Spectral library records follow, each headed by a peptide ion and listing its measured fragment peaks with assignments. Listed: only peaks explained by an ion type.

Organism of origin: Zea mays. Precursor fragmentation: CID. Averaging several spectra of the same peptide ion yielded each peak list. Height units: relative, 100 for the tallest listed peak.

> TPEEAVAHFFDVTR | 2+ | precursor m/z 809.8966
375.228 ... 32.8 "y3", 457.185 ... 39.5 "b4"
526.244 ... 18.0 "internal PEEAV", 528.222 ... 59.7 "b5"
599.295 ... 20.3 "a6", 627.288 ... 67.4 "b6"
637.321 ... 38.2 "y5", 646.317 ... 25.2 "y11++"
698.325 ... 60.7 "b7", 710.839 ... 34.2 "y12++"
759.361 ... 52.1 "y13++", 759.863 ... 56.7 "y13++ M+1"
784.389 ... 69.7 "y6", 800.877 ... 58.3 "precursor-H2O++"
835.384 ... 25.3 "b8", 921.449 ... 100.0 "y7"
992.481 ... 95.2 "y8", 1091.550 ... 26.2 "y9"
1162.588 ... 18.9 "y10"
Estimated confidence: confident, 99%

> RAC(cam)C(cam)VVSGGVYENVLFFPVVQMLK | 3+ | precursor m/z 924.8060
519.287 ... 10.2 "y4", 523.736 ... 9.5 "b10++"
605.266 ... 9.4 "b11++", 618.354 ... 7.3 "y5"
647.266 ... 5.3 "b5", 669.790 ... 18.5 "b12++"
726.811 ... 45.2 "b13++", 746.332 ... 21.0 "b6"
776.345 ... 100.0 "b14++", 814.473 ... 84.0 "y7"
824.374 ... 6.6 "b15-NH3++", 832.885 ... 26.7 "b15++"
897.904 ... 7.9 "b16-NH3++", 906.418 ... 25.4 "b16++"
947.404 ... 8.1 "b9", 961.540 ... 54.3 "y8"
979.953 ... 12.0 "b17++", 1046.472 ... 20.9 "b10"
1108.608 ... 56.8 "y9", 1221.691 ... 36.7 "y10"
Estimated confidence: confident, 99%